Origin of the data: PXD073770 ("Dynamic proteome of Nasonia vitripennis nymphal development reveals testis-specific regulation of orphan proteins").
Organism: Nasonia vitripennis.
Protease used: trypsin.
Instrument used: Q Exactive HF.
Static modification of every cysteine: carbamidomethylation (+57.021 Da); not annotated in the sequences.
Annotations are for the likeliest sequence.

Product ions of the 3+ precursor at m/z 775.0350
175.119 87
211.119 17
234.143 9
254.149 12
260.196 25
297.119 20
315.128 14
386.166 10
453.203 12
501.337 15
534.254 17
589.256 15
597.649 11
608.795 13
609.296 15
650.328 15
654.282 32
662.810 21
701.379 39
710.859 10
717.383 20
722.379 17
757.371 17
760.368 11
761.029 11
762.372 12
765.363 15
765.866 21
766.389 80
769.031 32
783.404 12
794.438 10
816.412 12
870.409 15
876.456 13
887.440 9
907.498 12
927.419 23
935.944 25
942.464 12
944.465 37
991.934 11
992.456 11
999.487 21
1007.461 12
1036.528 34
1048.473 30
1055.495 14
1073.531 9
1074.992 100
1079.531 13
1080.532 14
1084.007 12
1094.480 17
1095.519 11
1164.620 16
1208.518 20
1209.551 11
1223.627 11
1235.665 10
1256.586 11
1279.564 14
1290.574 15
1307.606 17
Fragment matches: y1 175.119; y3 453.203; y8^2 534.254; y10^2 662.810; y14^2 870.409; y15^2 927.419; y16^2 991.934; y17^2 1048.473; b7 783.404; b9 999.487; b11 1256.586; b16^2 935.944; b18^2 1074.992; y10-NH3 1307.606; b2-NH3 211.119; b7-NH3 766.389; p-H2O^3 769.031; int(ENA-H2O) 297.119; int(ENA) 315.128
ID: ARLENAQSEQESLREEYDR - 99%
Mods: none | Calculated mass: 2322.0836 Da | Error: -0.2 ppm | Source protein: Trichohyalin (100123358, A0A7M7IVG6) | Location: 833-851 | Protein's organism: Nasonia vitripennis | Observed mass: 2322.083 Da
Likely interfering peptide: LDSCQGADPAGLESK (2+), giving y2 234.143; y7 701.379; y8 816.412; y9 887.440; y10 944.465